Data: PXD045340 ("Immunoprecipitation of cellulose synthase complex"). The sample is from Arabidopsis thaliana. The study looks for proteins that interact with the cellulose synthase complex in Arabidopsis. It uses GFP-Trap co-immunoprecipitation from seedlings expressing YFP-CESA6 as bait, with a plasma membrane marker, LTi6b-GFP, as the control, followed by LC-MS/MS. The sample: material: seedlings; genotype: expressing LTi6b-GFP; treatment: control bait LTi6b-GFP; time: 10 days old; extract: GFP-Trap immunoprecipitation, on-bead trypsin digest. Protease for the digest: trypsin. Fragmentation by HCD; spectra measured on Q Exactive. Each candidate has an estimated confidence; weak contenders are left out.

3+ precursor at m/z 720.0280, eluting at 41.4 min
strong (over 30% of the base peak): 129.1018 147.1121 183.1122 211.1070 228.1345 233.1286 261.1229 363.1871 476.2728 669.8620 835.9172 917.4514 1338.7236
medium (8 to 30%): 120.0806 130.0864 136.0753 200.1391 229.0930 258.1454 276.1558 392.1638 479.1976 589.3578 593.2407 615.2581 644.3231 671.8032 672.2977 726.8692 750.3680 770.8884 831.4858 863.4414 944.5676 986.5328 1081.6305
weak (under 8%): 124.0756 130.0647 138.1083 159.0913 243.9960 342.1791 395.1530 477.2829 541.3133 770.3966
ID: INPYMSNPC(cam)HIELILSEK
Probability correct: 0.99
Calculated mass: 2157.0598 Da
Precursor error: +1.1 ppm
Matched intensity: 80%
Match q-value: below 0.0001
Measured neutral mass: 2157.062 Da
Residues whose order the peaks leave open: I1-N2, P8-C9, E12-L13
Ions assigned: int(PY-CO) (233.13) | int(PY) (261.12) | y11^2 (669.86) | b2 (228.13) | y3 (363.19) | y11 (1338.72) | y15^2 (917.45) | y4 (476.27) | y14^2 (835.92) | y1 (147.11) | y1-H2O (129.10) | b2-NH3 (211.11) | y8 (944.57) | y9 (1081.63) | y7 (831.49) | imm(Y) (136.08) | y12^2 (726.87) | a2 (200.14) | int(PYMSN) (593.24) | y16^3 (644.32) | int(PYM) (392.16) | y2-H2O (258.15) | y1-NH3 (130.09) | y2 (276.16) | y5 (589.36) | int(PYMS) (479.20) | y13^2 (770.40) | int(PC(cam)H) (395.15) | y9^2 (541.31)